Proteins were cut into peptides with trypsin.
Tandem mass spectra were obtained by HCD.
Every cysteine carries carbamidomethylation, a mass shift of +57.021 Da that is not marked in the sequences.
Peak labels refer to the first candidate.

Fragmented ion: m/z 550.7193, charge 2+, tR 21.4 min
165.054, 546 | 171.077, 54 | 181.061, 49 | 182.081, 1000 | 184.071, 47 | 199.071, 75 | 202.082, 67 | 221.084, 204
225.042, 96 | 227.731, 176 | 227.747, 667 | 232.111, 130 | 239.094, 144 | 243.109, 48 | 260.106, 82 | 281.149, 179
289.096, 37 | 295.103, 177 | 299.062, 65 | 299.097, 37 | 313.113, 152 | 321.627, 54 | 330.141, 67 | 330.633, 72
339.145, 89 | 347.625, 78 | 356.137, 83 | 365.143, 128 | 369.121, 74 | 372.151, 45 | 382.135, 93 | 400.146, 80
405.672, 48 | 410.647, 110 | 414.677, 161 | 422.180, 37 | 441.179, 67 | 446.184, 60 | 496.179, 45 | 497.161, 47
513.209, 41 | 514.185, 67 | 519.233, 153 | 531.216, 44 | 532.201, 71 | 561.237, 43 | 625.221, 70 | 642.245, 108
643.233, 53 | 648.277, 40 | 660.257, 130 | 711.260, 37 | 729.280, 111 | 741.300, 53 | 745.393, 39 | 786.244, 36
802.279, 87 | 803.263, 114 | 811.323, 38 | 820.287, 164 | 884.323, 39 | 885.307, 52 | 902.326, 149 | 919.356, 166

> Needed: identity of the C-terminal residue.
Tyrosine, symbol Y.

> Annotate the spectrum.
- y(1), 182.08
- y(2), 281.15
- y(3), 441.18
- b(5), 532.20
- b(6), 660.26
- b(7), 820.29
- b(8), 919.36
- b(2)-H2O, 199.07
- b(3)-H2O, 313.11
- b(4)-H2O, 400.15
- b(5)-H2O, 514.19
- b(6)-H2O, 642.25
- b(6)-NH3, 643.23
- b(7)-H2O, 802.28
- b(7)-NH3, 803.26
- b(8)-NH3, 902.33
- int. SNQ, 330.14

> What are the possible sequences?
* ESNSNQCVY - firm

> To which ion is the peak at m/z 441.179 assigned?
m/z 441.179, ion y(3), the last 3 residues (CVY), charge 1+.

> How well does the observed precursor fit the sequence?
By calculation the m/z is 550.7193, which means an error of 0.0 ppm.

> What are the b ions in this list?
b5, b6, b7 and b8.

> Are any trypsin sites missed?
None.